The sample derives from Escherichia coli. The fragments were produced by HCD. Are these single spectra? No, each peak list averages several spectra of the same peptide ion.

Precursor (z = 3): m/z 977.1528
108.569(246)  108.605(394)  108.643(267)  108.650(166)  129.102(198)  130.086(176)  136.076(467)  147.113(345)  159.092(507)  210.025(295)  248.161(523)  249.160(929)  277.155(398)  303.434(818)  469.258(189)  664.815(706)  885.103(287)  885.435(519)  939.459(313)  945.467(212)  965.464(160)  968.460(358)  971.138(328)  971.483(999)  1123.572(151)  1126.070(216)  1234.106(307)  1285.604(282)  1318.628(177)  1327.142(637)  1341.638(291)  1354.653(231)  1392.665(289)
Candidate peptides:
1. IYWSEVRINAQNTGSSGEYREQITK [90%]
Formula: C127H197N37O43 | Calculated mass: 2928.4366 Da | Matched intensity: 66% | Cleavages seen: 9 of 24
Identified fragments:
108.569(246)[?]  108.605(394)[?]  108.643(267)[?]  108.650(166)[?]  129.102(198)[y_1-H2O+]  130.086(176)[y_1-NH3+]  136.076(467)[imm(Y)]  147.113(345)[y_1+]  159.092(507)[imm(W)]  210.025(295)[?]  248.161(523)[y_2+]  249.160(929)[a_2+]  277.155(398)[b_2+]  303.434(818)[?]  469.258(189)[y_7++]  664.815(706)[?]  885.103(287)[y_23+++]  885.435(519)[y_23+++ M+1]  939.459(313)[y_24+++]  945.467(212)[?]  965.464(160)[?]  968.460(358)[?]  971.138(328)[p-H2O+++]  971.483(999)[p-NH3+++]  1123.572(151)[y_9+]  1126.070(216)[y_20++]  1234.106(307)[y_22++]  1285.604(282)[?]  1318.628(177)[y_23-NH3++]  1327.142(637)[y_23++]  1341.638(291)[b_23++]  1354.653(231)[y_12+]  1392.665(289)[?]